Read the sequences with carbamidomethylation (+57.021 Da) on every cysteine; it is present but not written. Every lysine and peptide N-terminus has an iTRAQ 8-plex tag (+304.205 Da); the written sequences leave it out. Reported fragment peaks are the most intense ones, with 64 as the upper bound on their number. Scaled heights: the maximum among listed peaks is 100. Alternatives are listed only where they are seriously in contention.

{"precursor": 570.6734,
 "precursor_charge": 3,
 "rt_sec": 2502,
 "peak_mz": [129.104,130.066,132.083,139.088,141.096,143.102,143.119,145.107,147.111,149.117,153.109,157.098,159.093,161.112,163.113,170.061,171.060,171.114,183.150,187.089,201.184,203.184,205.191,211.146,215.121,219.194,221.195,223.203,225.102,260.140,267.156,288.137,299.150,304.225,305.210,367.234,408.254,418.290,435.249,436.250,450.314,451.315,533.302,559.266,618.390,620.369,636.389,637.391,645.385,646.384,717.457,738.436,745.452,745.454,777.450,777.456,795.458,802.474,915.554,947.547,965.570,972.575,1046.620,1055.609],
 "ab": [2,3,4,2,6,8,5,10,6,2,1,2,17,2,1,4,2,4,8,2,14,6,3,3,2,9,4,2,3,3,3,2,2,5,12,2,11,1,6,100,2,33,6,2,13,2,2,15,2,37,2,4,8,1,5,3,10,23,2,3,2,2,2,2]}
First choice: MPLVGLGTWK (prob. 50%); MPIVGLGTWK (prob. 50%)
Leucine and isoleucine cannot be told apart here.
Neutral mass: 1708.998 Da
Interpreted peaks (best match): 159.09: imm. W, 305.21: whole tag, 367.23: internal PLVG, 408.25: a1, 436.25: b1, 451.32: y1, 533.30: b2, 618.39: a3, 620.37: y2-NH3, 637.39: y2, 646.38: b3, 717.46: a4, 738.44: y3, 745.45: b4, 777.46: y4-H2O, 795.46: y4, 802.47: b5, 915.55: b6, 947.55: y6-H2O, 965.57: y6, 972.58: b7, 1046.62: y7-H2O, 1055.61: b8-H2O

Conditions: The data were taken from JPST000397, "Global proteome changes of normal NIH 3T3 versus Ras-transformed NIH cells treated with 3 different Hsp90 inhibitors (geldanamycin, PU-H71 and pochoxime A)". This sample is of Mus musculus origin. Recorded for this sample: material: cultured fibroblast cells; time: 24 h treatment; medium: DMEM with 10% fetal bovine serum; mixed in run: normal NIH-3T3 and Ras-transformed NIH-3T3 cells treated with vehicle (DMSO), geldanamycin, PU-H71 or pochoxime A. Proteins were proteolysed with trypsin. Instrument used: TripleTOF 5600.